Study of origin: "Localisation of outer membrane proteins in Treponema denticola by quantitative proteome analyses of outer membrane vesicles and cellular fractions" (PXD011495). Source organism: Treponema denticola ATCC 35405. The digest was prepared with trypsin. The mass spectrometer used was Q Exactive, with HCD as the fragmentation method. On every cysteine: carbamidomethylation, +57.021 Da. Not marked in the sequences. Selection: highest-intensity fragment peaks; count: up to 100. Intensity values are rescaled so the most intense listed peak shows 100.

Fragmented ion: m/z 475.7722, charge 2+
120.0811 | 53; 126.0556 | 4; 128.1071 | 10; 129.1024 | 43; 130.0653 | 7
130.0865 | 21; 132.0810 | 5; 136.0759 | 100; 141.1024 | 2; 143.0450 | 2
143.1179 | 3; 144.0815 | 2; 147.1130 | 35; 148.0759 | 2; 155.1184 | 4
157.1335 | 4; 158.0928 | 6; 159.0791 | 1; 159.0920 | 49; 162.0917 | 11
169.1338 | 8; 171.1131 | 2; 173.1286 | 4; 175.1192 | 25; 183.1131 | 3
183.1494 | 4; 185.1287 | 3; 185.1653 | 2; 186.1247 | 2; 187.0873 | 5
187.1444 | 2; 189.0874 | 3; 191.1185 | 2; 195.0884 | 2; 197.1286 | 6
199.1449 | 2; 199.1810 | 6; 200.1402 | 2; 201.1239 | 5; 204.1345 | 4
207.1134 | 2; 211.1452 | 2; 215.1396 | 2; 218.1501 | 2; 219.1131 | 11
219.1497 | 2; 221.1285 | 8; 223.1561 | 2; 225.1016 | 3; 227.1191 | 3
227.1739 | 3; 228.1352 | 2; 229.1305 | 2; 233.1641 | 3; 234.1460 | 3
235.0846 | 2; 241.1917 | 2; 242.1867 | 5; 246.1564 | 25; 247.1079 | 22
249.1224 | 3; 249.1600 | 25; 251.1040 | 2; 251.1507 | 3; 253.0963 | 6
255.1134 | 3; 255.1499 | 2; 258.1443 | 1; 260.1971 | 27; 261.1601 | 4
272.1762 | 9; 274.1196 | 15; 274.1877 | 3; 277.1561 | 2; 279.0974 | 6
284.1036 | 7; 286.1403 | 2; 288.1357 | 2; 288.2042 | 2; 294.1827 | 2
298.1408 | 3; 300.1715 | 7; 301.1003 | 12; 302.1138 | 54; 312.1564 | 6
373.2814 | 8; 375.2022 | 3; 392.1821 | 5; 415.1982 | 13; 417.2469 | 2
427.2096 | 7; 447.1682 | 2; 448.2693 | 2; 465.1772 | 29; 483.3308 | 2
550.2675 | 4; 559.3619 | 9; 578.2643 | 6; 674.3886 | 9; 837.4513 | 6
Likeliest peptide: LYDWIIK
Reliability: confident, 99%
Monoisotopic mass: 949.5273 Da
Matched intensity: 45%
Bonds covered: 6 of 6
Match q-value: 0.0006
Observed mass: 949.530 Da
Residues whose order the peaks leave open: none
Annotated peaks: y1-H2O 129.1024, y1-NH3 130.0865, Y immonium 136.0759, y1 147.1130, W immonium 159.0920, y2-H2O 242.1867, a2 249.1600, y2 260.1971, b2 277.1561, y3 373.2814, b3 392.1821, DWI internal 415.1982, YDW internal 465.1772, a4 550.2675, y4 559.3619, b4 578.2643, y5 674.3886, y6 837.4513